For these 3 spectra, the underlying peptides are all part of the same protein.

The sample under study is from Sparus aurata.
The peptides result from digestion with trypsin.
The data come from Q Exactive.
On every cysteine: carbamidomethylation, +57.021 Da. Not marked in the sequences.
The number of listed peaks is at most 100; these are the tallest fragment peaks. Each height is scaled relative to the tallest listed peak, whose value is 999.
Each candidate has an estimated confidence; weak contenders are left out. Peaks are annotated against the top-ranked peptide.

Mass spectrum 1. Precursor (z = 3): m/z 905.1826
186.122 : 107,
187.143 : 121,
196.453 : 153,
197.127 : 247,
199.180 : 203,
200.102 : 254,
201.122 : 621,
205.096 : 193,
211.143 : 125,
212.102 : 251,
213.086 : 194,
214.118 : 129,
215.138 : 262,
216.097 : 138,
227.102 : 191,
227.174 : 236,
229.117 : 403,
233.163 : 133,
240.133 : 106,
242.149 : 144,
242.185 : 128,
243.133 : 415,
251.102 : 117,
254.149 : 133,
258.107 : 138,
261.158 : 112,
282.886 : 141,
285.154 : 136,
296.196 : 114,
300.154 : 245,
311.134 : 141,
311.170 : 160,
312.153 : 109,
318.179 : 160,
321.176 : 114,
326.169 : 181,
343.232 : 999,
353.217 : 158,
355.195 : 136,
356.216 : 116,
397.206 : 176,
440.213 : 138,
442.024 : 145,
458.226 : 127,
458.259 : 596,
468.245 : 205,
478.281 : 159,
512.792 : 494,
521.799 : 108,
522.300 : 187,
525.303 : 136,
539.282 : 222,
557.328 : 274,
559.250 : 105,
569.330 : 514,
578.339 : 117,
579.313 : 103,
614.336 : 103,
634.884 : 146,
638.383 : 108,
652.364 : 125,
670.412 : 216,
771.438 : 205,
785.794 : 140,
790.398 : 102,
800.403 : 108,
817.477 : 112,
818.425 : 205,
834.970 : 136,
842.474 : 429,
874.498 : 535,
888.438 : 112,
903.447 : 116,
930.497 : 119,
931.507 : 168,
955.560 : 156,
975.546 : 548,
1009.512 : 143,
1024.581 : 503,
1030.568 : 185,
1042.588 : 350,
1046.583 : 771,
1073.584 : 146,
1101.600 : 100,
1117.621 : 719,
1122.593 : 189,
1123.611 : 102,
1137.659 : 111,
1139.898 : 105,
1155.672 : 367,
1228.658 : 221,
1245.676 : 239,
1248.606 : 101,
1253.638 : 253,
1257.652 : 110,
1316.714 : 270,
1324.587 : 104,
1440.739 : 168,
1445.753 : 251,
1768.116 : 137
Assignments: {"343.232": "y3", "458.259": "y4", "557.328": "y5", "670.412": "y6", "817.477": "y7", "874.498": "y8", "975.546": "y9", "1046.583": "y10", "1117.621": "y11", "1245.676": "y12", "1316.714": "y13", "1445.753": "y14", "205.096": "b2", "318.179": "b3", "771.438": "b7", "842.474": "b8", "955.560": "b9", "478.281": "b9(2+)", "1042.588": "b10", "521.799": "b10(2+)", "1155.672": "b11", "578.339": "b11(2+)", "634.884": "b12(2+)", "1228.658": "y12-17", "614.336": "y12-18(2+)", "1024.581": "b10-18", "512.792": "b10-18(2+)", "1137.659": "b11-18", "569.330": "b11-18(2+)", "197.127": "int PV", "199.180": "int LL-28", "200.102": "int AQ", "201.122": "int LS", "213.086": "int DP", "215.138": "int LE-28", "227.102": "int PE", "227.174": "int LL", "229.117": "int EV", "233.163": "int FI-28", "242.185": "int IK", "243.133": "int LE", "261.158": "int FI", "300.154": "int EVA", "312.153": "int VDP", "326.169": "int PEV", "355.195": "int KPE", "356.216": "int LLE", "397.206": "int PEVA"}
Ranking:
* GFIKPEVALSLLEAQAATGFIVDPVK [probable, 90%]

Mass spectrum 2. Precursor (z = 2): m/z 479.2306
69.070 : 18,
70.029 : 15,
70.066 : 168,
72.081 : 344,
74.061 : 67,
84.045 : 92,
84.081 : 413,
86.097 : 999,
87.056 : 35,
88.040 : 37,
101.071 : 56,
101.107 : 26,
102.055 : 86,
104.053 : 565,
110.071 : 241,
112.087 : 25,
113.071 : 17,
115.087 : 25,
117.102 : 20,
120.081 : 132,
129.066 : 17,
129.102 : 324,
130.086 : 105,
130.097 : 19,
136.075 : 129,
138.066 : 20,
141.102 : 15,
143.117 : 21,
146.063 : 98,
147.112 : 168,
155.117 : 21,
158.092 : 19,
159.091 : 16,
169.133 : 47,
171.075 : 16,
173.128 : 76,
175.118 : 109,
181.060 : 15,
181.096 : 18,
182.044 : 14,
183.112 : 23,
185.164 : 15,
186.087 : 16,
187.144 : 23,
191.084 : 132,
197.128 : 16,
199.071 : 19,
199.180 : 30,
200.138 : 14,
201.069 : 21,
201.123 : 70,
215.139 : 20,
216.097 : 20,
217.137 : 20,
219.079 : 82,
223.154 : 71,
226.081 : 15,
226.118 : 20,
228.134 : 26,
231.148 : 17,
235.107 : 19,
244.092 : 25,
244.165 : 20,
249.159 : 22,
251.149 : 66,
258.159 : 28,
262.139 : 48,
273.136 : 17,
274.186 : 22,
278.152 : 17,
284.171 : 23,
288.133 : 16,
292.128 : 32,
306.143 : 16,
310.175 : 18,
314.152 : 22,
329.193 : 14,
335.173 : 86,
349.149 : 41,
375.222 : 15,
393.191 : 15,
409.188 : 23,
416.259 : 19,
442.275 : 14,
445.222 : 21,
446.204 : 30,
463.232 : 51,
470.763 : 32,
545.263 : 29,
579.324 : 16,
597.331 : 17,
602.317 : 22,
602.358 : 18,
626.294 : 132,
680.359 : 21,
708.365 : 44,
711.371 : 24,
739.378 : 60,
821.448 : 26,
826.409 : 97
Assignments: {"147.112": "y1", "278.152": "y2", "335.173": "y3", "463.232": "y4", "626.294": "y5", "739.378": "y6", "826.409": "y7", "219.079": "b2", "129.102": "y1-18", "130.086": "y1-17", "445.222": "y4-18", "446.204": "y4-17", "201.069": "b2-18", "314.152": "b3-18", "191.084": "a2", "158.092": "int QG-28", "173.128": "int SI-28", "183.112": "int SI-18", "186.087": "int QG", "201.123": "int SI", "292.128": "int YQ", "349.149": "int YQG", "84.045": "imm(Q-17)", "84.081": "imm(K-17)", "86.097": "imm(L/I)", "101.071": "imm(Q)", "101.107": "imm(K)", "104.053": "imm(M)", "136.075": "imm(Y)"}
Ranking:
* MSIYQGMK [confident, 99%]

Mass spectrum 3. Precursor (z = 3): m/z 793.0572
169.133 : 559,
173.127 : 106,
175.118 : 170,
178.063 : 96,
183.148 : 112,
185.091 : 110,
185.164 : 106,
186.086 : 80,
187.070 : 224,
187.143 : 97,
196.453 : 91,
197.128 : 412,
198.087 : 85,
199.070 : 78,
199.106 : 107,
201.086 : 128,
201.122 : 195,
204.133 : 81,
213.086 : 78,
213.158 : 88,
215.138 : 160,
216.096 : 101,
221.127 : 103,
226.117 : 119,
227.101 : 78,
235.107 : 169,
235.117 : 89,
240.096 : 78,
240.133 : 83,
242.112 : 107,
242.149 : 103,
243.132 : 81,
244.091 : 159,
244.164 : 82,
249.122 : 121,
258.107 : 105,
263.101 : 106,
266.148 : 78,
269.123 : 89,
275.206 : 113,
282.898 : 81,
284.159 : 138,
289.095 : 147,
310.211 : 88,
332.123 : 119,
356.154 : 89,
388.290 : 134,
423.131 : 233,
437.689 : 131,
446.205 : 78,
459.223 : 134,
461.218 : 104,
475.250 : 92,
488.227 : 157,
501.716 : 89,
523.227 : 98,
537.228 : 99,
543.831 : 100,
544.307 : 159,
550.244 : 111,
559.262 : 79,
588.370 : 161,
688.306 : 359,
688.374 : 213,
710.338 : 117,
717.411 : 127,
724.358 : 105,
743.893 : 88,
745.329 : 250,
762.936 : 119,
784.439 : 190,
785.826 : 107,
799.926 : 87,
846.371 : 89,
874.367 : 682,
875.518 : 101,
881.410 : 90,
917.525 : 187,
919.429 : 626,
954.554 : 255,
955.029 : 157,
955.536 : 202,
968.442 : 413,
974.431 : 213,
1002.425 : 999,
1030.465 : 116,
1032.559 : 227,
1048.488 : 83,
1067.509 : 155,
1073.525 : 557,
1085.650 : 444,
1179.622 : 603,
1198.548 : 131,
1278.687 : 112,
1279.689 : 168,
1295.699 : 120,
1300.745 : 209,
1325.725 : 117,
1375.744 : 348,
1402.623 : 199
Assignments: {"275.206": "y2", "388.290": "y3", "588.370": "y5", "717.411": "y6", "917.525": "y8", "1032.559": "y9", "1179.622": "y10", "1278.687": "y11", "1375.744": "y12", "688.374": "y12(2+)", "488.227": "b4", "559.262": "b5", "688.306": "b6", "745.329": "b7", "874.367": "b8", "437.689": "b8(2+)", "1002.425": "b9", "501.716": "b9(2+)", "550.244": "b10(2+)", "1198.548": "b11", "743.893": "y13-17(2+)", "846.371": "a8", "974.431": "a9", "240.096": "int AEG-18", "258.107": "int AEG", "459.223": "int PVFD", "1279.689": "y11 isotope"}
Ranking:
* MRAEAEGEQPVFDSLEAELKK [probable, 90%]

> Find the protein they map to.
Plectin b (LOC115567390, A0A671WSJ2).